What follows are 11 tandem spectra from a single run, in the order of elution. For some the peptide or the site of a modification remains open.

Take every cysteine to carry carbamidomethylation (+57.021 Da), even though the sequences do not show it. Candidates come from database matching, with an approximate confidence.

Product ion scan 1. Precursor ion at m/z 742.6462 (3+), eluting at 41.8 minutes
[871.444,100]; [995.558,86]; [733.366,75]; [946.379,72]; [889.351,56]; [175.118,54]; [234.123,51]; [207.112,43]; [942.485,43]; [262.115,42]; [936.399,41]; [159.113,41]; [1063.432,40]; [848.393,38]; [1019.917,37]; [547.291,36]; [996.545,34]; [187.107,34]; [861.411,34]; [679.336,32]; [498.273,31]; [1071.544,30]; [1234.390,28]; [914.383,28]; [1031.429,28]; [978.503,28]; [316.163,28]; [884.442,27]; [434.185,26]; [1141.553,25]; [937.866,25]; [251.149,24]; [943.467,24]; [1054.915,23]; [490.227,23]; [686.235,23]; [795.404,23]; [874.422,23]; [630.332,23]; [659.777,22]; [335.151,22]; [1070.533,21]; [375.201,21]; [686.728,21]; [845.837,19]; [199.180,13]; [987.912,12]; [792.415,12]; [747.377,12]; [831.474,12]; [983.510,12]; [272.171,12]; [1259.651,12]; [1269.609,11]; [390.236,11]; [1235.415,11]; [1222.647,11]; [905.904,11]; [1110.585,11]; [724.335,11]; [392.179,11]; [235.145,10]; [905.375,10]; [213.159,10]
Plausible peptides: {"VSFNSNEEHDAM(ox)DGELVCR as its M+1 isotope": "very high, 99%"}
Matched peaks: y6 at 733.366 | y16++ at 946.379 | y15++ at 889.351 | y1 at 175.118 | a2 at 159.113 | y18++ at 1063.432 | y7 at 848.393 | y17++ at 1019.917 | b2 at 187.107 | y16-CH4SO++ at 914.383 | y18-CH4SO++ at 1031.429 | b3-H2O at 316.163 | y16-NH3++ at 937.866 | y18-NH3++ at 1054.915 | y11++ at 659.777 | y2 at 335.151 | y14++ at 845.837 | y17-CH4SO++ at 987.912

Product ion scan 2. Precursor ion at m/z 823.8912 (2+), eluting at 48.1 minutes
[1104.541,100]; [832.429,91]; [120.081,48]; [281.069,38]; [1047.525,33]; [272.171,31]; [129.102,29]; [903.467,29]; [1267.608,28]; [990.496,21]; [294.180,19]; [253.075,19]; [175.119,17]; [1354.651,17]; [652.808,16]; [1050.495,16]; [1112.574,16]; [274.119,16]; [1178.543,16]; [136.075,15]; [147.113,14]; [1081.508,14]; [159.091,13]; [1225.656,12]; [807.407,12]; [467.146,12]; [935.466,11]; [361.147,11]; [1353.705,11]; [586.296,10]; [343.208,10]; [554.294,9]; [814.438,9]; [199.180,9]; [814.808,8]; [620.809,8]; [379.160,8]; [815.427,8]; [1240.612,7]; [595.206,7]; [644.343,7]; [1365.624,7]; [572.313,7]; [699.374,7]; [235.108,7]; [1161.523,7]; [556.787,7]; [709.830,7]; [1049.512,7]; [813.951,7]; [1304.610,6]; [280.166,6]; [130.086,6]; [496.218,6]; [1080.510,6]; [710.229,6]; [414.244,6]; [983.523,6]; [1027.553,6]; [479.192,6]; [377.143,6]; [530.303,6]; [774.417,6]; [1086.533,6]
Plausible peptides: {"GSFSYGGSAPYSAAAPR as its M+1 isotope": "very high, 99%"}
Matched peaks: y12 at 1104.541 | y8 at 832.429 | imm. F at 120.081 | y11 at 1047.525 | y2 at 272.171 | y9 at 903.467 | y13 at 1267.608 | y10 at 990.496 | y1 at 175.119 | b3-H2O at 274.119 | imm. Y at 136.075 | b4-H2O at 361.147 | y3 at 343.208 | b4 at 379.160 | y6 at 572.313 | int SF at 235.108 | y4 at 414.244 | y12-H2O at 1086.533

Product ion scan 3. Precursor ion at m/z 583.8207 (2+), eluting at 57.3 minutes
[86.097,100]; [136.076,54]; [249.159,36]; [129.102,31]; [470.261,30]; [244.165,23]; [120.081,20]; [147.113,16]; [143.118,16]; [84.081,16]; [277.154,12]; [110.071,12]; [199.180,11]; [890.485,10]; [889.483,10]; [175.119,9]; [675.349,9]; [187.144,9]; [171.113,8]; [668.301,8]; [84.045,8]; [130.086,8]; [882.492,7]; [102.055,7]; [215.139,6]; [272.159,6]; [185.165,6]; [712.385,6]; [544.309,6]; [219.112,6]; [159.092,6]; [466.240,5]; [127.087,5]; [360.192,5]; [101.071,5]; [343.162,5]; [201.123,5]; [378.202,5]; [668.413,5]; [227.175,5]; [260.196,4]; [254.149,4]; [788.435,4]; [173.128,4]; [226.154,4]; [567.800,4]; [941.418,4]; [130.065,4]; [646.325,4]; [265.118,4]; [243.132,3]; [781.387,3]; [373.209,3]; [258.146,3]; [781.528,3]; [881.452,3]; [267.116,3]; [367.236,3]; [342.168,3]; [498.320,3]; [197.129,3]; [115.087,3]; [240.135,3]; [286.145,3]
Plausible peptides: {"LYTLMSNVPK as its M+1 isotope": "very high, 99%"}
Matched peaks: imm. L/I at 86.097 | imm. Y at 136.076 | a2 at 249.159 | y1-H2O at 129.102 | y2 at 244.165 | y1 at 147.113 | imm. K-NH3 at 84.081 | b2 at 277.154 | y8 M+1 at 890.485 | y8 at 889.483 | y6 at 675.349 | int TL-CO at 187.144 | y1-NH3 at 130.086 | int TL at 215.139 | y5 at 544.309 | b3-H2O at 360.192 | b3 at 378.202 | y7 at 788.435 | y2-H2O at 226.154 | int YT at 265.118 | int VP at 197.129

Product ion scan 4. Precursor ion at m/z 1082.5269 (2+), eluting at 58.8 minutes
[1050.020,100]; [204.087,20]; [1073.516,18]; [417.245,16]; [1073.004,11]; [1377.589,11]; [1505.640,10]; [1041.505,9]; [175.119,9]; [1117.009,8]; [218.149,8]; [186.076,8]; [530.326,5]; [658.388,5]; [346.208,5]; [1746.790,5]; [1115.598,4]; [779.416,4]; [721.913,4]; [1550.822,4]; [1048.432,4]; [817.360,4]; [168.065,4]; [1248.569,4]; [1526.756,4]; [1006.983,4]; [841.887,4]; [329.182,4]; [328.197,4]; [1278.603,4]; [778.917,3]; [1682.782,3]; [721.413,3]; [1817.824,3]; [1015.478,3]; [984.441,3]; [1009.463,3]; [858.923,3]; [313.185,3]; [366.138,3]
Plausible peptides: {"TNM(ox)EDDRVASLEQQLAQAK as its M+1 isotope": "very high, 99%"}
Matched peaks: parent-CH4SO++ at 1050.020 | parent-NH3++ at 1073.516 | y4 at 417.245 | parent-H2O++ at 1073.004 | b12 at 1377.589 | b13 at 1505.640 | y2 at 218.149 | y5 at 530.326 | y6 at 658.388 | y3 at 346.208 | b15 at 1746.790 | y10 at 1115.598 | y14++ M+1 at 779.416 | y13++ M+1 at 721.913 | b9 at 1048.432 | b14++ at 817.360 | b11 at 1248.569 | y3-NH3 at 329.182 | y3-H2O at 328.197 | y14++ at 778.917 | b15-CH4SO at 1682.782 | y13++ at 721.413 | b16 at 1817.824 | b9-CH4SO at 984.441 | int QLA at 313.185

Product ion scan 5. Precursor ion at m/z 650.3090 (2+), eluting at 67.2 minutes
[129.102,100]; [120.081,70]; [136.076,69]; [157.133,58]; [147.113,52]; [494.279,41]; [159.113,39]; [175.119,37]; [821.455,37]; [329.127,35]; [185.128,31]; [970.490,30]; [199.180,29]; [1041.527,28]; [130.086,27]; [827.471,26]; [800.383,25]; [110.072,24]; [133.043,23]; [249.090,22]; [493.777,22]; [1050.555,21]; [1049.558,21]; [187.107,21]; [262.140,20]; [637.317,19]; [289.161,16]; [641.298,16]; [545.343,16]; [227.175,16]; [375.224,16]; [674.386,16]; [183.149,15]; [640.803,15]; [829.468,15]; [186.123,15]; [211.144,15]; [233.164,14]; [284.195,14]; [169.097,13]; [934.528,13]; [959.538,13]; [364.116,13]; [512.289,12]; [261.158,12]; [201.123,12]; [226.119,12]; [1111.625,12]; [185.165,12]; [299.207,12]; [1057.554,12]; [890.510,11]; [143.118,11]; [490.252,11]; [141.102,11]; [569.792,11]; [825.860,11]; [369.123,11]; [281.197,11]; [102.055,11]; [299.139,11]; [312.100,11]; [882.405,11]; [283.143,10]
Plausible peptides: {"CPAGLYFDIDK as its M+1 isotope": "very high, 99%"}
Matched peaks: y1-H2O at 129.102 | imm. F at 120.081 | imm. Y at 136.076 | y1 at 147.113 | b3 at 329.127 | y8 at 970.490 | y9 at 1041.527 | y1-NH3 at 130.086 | y6 at 800.383 | a1 at 133.043 | y2 at 262.140 | y5 at 637.317 | parent-NH3++ at 641.298 | y3 at 375.224 | parent-H2O++ at 640.803 | int PAG at 226.119 | y4 at 490.252 | y10++ at 569.792

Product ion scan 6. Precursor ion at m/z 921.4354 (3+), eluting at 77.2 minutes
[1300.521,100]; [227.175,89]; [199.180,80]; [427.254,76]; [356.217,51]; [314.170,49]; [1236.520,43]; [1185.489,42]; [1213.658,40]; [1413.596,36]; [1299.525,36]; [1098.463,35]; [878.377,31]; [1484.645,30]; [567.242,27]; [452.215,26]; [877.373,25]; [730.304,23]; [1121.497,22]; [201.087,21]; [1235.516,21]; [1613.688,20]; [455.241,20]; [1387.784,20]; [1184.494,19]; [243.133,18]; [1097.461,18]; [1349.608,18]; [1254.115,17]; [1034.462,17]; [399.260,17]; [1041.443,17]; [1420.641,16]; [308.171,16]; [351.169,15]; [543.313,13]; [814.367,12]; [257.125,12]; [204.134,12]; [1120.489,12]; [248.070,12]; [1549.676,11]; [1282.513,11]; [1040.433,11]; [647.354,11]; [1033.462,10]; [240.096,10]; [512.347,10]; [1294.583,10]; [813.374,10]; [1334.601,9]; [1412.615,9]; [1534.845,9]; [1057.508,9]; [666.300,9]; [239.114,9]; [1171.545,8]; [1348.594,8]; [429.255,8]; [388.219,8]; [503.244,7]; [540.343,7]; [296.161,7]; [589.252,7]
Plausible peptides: {"SCPVKPNDTLDSLYNGFM(ox)YPEGIK as its M+1 isotope": "low, 60%"}
Matched peaks: y5 at 543.313 | b2 at 248.070 | y11 at 1334.601 | y9 at 1057.508 | y10 at 1171.545

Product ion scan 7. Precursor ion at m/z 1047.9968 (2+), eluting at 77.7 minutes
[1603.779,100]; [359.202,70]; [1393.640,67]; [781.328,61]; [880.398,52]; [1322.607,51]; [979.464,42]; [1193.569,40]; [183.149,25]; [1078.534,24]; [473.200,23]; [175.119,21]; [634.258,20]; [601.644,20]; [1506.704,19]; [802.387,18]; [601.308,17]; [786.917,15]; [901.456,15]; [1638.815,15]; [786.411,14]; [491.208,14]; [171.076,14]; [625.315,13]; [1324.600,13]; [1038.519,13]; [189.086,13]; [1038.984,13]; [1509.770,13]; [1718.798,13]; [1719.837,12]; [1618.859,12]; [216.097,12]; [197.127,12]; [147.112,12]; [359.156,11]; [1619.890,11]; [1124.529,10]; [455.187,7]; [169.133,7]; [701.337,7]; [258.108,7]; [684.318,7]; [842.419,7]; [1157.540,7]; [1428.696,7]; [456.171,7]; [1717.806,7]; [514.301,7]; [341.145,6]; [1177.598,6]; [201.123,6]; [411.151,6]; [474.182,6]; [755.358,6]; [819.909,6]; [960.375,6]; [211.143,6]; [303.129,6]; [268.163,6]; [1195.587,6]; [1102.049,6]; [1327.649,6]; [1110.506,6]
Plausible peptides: {"TSSTNPIAEDVVVFCDPSR as its M+1 isotope": "very high, 99%"}
Matched peaks: y14 at 1603.779 | y3 at 359.202 | y12 at 1393.640 | y6 at 781.328 | y7 at 880.398 | y11 at 1322.607 | y8 at 979.464 | y10 at 1193.569 | int PI-CO at 183.149 | y9 at 1078.534 | b5-H2O at 473.200 | y1 at 175.119 | y5 at 634.258 | y13 at 1506.704 | y14++ at 802.387 | b5 at 491.208 | b2-H2O at 171.076 | int PIAEDV at 625.315 | b2 at 189.086 | parent-NH3++ at 1038.984 | y15 M+1 at 1718.798 | int TN at 216.097 | b4-H2O at 359.156 | b7 at 701.337 | b3-H2O at 258.108 | b7-NH3 at 684.318 | y15 at 1717.806 | b5-NH3 at 474.182 | b8-NH3 at 755.358 | int PI at 211.143 | int STN at 303.129

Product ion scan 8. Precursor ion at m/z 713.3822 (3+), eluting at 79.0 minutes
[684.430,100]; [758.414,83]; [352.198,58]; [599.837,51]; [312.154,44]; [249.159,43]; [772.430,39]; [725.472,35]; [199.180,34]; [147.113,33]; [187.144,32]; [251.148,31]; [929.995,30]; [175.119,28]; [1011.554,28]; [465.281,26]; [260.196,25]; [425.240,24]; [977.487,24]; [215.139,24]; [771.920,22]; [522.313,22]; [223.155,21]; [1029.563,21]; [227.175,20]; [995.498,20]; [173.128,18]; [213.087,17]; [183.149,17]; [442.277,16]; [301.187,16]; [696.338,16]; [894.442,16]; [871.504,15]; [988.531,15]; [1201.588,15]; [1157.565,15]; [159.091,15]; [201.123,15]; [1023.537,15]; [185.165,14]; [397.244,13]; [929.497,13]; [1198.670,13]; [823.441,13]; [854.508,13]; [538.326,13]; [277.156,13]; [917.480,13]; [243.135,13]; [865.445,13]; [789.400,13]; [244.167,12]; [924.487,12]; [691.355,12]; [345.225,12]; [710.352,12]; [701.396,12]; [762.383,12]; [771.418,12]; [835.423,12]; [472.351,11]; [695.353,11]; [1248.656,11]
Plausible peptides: {"LLADHCALTIGTLGENIGLR as its M+1 isotope": "high, 90%"}
Matched peaks: y7 at 758.414 | a2 at 199.180 | y1 at 175.119 | y10-H2O at 1011.554 | b9-H2O at 977.487 | y10 at 1029.563 | b2 at 227.175 | b9 at 995.498 | b8 at 894.442 | y8 at 871.504 | y3 at 345.225 | y6 at 701.396 | b12-H2O at 1248.656

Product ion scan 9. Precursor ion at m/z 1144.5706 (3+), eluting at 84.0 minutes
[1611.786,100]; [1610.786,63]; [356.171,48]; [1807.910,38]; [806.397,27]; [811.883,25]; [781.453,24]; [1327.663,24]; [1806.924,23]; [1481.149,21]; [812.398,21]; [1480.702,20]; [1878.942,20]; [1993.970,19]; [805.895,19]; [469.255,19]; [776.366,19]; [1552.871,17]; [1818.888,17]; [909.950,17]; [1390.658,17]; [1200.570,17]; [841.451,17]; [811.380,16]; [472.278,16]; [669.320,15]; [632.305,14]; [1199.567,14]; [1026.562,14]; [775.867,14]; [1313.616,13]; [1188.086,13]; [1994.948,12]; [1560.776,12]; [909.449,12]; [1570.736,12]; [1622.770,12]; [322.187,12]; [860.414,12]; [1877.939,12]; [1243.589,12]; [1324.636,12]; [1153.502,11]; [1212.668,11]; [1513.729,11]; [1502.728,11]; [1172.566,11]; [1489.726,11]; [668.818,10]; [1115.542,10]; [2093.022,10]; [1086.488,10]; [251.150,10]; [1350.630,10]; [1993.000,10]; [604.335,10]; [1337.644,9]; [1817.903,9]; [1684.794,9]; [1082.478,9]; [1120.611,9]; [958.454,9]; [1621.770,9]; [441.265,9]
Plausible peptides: {"AGSVLAGDLGN(deam)TPQDDVLFAVFAESDGPNNSKPK": "moderate, 70%", "AGSVLAGDLGNTPQDDVLFAVFAESDGPNNSKPK as its M+1 isotope": "very low, 20%"}
A deamidated peptide is hard to tell from a heavier isotope of the unmodified one.
Matched peaks (best match): b17 at 1611.786 | y13 at 1390.658 | b10 at 841.451 | y22++ at 1188.086 | y15 at 1560.776 | y12 at 1243.589 | y25++ at 1324.636 | y29++ at 1502.728 | y11 at 1172.566 | y14 at 1489.726

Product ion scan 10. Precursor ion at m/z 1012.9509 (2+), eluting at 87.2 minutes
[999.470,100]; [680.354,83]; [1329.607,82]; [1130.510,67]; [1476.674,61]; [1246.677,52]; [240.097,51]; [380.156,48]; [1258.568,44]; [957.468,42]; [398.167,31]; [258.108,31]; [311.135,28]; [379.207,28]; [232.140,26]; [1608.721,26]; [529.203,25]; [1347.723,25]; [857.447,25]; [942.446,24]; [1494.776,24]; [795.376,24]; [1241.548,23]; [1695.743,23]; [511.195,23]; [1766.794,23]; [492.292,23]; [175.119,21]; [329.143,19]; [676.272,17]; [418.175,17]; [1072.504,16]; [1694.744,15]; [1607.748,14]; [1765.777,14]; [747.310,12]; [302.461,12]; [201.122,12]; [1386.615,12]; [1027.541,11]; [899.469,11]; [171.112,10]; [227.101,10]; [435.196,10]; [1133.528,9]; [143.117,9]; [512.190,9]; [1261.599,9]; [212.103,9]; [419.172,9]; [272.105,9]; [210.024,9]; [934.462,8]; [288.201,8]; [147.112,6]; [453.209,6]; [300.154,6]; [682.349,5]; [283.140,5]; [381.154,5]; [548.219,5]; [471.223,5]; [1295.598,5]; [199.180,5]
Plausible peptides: {"EQASMFAQMGFDGMLFGR as its M+2 isotope": "very high, 99%"}
Matched peaks: y9 at 999.470 | y6 at 680.354 | y12 at 1329.607 | y10 at 1130.510 | y13 at 1476.674 | b2-H2O at 240.097 | y11 at 1258.568 | b4-H2O at 398.167 | b2 at 258.108 | b3-H2O at 311.135 | y3 at 379.207 | y2 at 232.140 | b5-H2O at 529.203 | y8 at 942.446 | y7 at 795.376 | y11-NH3 at 1241.548 | y15 M+1 at 1695.743 | y16 M+1 at 1766.794 | y4 at 492.292 | y1 at 175.119 | b3 at 329.143 | b6-H2O at 676.272 | int QASM at 418.175 | y15 at 1694.744 | y16 at 1765.777 | b7-H2O at 747.310

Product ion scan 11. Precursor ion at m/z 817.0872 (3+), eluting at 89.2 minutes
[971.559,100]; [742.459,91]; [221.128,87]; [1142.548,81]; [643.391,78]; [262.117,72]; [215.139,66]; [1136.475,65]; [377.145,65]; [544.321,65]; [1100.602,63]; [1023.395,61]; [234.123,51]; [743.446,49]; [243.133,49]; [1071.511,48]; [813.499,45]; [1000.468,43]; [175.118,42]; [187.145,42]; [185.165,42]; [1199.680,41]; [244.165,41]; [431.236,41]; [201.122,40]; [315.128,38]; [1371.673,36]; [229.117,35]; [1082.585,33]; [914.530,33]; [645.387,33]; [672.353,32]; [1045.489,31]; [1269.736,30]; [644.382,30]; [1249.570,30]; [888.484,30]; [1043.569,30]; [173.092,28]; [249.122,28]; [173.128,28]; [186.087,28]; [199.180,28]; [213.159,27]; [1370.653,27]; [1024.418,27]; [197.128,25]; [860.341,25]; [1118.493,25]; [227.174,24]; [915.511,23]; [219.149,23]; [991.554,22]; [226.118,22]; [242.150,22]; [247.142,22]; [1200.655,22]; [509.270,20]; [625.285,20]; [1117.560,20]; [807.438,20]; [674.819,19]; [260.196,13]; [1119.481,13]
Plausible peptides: {"QGEPGEDFYIIVEGTAVVLQQR as its M+1 isotope": "very high, 98%"}
Matched peaks: y9 at 971.559 | y6 at 742.459 | y5 at 643.391 | b10 at 1136.475 | y4 at 544.321 | y10 at 1100.602 | b9 at 1023.395 | y7 at 813.499 | y1 at 175.118 | y11 at 1199.680 | y3 at 431.236 | b3 at 315.128 | y10-H2O at 1082.585 | y8 at 914.530 | b11 at 1249.570 | b2 at 186.087 | b8 at 860.341 | b10-H2O at 1118.493 | b10-NH3 at 1119.481

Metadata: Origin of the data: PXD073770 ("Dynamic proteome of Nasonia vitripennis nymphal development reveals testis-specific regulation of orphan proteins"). organism=Nasonia vitripennis. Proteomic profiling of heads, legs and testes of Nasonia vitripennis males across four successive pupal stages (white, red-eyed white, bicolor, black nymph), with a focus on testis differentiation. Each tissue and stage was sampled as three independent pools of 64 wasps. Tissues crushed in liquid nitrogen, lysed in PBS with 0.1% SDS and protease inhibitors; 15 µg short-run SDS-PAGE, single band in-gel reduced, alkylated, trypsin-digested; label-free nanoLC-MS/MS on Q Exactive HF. The protease used was trypsin. Acquisition instrument: Q Exactive HF.